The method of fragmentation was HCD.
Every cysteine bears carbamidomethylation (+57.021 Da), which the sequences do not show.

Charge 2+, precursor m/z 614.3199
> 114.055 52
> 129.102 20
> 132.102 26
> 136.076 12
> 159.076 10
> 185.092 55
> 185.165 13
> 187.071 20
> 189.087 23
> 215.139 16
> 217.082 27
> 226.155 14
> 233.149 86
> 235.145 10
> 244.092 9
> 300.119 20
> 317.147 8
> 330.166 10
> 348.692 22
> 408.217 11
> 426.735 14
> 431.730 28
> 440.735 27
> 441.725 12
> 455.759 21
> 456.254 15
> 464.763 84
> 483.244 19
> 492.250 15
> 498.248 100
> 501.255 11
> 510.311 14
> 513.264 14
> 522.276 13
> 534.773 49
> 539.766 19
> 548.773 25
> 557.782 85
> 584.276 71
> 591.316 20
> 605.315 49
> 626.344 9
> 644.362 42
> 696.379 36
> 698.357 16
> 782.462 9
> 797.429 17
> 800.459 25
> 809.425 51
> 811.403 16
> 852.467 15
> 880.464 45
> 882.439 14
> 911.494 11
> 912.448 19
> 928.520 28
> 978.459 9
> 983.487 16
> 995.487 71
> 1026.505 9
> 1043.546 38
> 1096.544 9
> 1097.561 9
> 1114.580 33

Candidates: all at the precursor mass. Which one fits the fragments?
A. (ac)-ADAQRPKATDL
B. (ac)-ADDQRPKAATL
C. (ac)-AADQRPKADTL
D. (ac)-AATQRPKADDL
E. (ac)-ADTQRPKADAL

C: (ac)-AADQRPKADTL. Series b and y, matched ions: 14 for A, 8 for B, 20 for C, 8 for D and 6 for E.

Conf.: 0.99
Assignments:
| m/z | ion |
|---|---|
| 114.055 | b1 |
| 132.102 | y1 |
| 159.076 | internal AD-CO |
| 185.092 | b2 |
| 187.071 | internal AD |
| 189.087 | internal DT-CO |
| 215.139 | y2-H2O |
| 217.082 | internal DT |
| 226.155 | internal PK |
| 233.149 | y2 |
| 244.092 | internal DQ |
| 300.119 | b3 |
| 330.166 | y3-H2O |
| 431.730 | b8-H2O++ |
| 440.735 | b8++ |
| 455.759 | y8-H2O++ |
| 456.254 | y8-NH3++ |
| 464.763 | y8++ |
| 498.248 | b9++ |
| 510.311 | internal QRPK |
| 513.264 | internal PKADT |
| 522.276 | y9++ |
| 539.766 | b10-H2O++ |
| 548.773 | b10++ |
| 584.276 | b5 |
| 605.315 | prec-H2O++ |
| 626.344 | y6-H2O |
| 644.362 | y6 |
| 800.459 | y7 |
| 809.425 | b7 |
| 852.467 | a8 |
| 880.464 | b8 |
| 911.494 | y8-NH3 |
| 928.520 | y8 |
| 978.459 | b9-NH3 |
| 995.487 | b9 |
| 1043.546 | y9 |
| 1096.544 | b10 |
| 1097.561 | y10-NH3 |
| 1114.580 | y10 |